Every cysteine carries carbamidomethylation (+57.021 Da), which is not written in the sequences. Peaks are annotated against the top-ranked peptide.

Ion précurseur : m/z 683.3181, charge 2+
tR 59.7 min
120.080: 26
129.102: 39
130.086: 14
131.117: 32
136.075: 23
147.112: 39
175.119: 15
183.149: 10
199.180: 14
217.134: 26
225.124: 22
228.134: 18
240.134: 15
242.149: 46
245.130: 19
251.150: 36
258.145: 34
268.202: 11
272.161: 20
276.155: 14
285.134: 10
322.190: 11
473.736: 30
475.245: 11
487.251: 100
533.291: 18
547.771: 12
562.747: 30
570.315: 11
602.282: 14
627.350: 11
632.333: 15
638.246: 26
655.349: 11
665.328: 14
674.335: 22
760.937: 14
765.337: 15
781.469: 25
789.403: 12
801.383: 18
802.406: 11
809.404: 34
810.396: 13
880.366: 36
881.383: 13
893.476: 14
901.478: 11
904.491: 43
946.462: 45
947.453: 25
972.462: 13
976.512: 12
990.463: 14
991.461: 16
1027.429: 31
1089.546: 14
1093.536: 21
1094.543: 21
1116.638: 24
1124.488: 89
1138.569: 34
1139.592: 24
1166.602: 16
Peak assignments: 147.112: y1, 276.155: y2, 487.251: y4, 602.282: y5, 765.337: y6, 880.366: y7, 1027.429: y8, 1124.488: y9, 562.747: y9^2, 242.149: b2, 129.102: y1-H2O, 130.086: y1-NH3, 258.145: y2-H2O, 225.124: b2-NH3, 638.246: int PFDYD, 120.080: imm F, 136.075: imm Y
Call: LQPFDYDPNEK 99%
Chemical formula: C62H88N14O21 | Calculated mass: 1364.6248 Da | Matched intensity: 40% | Backbone bonds with an ion: 8 of 10 | Precursor neutral mass: 1364.622 Da | Peptide ends: one end was not made by the enzyme

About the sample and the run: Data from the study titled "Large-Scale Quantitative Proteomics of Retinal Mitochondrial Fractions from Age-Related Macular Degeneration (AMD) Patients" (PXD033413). Species sampled: Homo sapiens. Conditions of this sample: material: retinal pigment epithelium, organelle-enriched fraction; clinical group: early AMD (Minnesota Grading System stage 2). Digestion was done with trypsin. The instrument used was Orbitrap Fusion Lumos.